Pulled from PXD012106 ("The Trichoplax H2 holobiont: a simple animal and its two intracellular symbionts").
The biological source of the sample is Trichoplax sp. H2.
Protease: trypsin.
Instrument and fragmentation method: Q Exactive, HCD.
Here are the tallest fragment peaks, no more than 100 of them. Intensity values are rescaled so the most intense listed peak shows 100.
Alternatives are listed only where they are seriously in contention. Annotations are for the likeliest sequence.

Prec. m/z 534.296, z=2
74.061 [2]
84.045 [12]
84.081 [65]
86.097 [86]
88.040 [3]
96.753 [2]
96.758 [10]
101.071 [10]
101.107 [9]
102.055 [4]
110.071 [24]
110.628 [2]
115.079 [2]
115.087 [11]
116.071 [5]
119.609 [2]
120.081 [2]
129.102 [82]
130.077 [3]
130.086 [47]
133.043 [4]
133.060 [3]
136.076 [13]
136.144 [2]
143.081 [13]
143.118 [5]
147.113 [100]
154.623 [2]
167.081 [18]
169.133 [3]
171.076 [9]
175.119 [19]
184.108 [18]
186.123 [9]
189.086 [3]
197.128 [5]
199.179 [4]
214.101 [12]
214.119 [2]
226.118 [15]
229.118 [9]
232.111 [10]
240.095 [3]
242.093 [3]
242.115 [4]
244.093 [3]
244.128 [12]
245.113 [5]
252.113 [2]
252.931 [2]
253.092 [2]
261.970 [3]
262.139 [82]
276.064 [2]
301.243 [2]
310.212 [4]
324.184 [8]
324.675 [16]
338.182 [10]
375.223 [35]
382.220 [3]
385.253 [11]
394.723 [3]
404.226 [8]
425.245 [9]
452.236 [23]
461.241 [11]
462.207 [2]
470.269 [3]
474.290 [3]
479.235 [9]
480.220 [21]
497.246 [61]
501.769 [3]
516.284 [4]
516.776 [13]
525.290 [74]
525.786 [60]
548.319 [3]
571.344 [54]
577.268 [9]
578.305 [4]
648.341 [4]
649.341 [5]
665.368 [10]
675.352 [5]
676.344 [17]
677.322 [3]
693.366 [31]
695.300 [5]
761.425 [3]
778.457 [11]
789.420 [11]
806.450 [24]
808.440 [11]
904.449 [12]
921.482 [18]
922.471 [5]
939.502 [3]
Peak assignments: {"84.045": "Q-NH3 immonium", "84.081": "K-NH3 immonium", "86.097": "L/I immonium", "88.040": "D immonium", "101.071": "a1", "101.107": "K immonium", "129.102": "y1-H2O", "130.086": "y1-NH3", "147.113": "y1", "169.133": "int. PV-CO", "197.128": "int. PV", "226.118": "b2", "229.118": "int. LD", "244.128": "y2-H2O", "245.113": "y2-NH3", "262.139": "y2", "310.212": "int. PVL", "338.182": "b6-H2O++", "375.223": "y3", "382.220": "b3", "394.723": "b7-H2O++", "452.236": "b8-H2O++", "461.241": "b8++", "470.269": "y8++", "474.290": "y4", "479.235": "b4-H2O", "480.220": "b4-NH3", "497.246": "b4", "525.290": "prec-H2O++", "525.786": "prec-NH3++", "571.344": "y5", "577.268": "b5-NH3", "665.368": "a6", "675.352": "b6-H2O", "676.344": "b6-NH3", "693.366": "b6", "778.457": "a7", "789.420": "b7-NH3", "806.450": "b7", "904.449": "b8-NH3", "921.482": "b8"}
Proposed sequence: QPRDPVLDK
Certainty: confident, 99%
Modifications: none
Chemical formula: C46H78N14O15
Calculated monoisotopic mass: 1066.5771 Da
Matched intensity: 75%
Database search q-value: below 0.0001
From protein: Sodium/potassium-transporting ATPase subunit alpha (TRIADDRAFT_63163, B3RIH3)
Protein positions: 802-810
Order taken from the database: none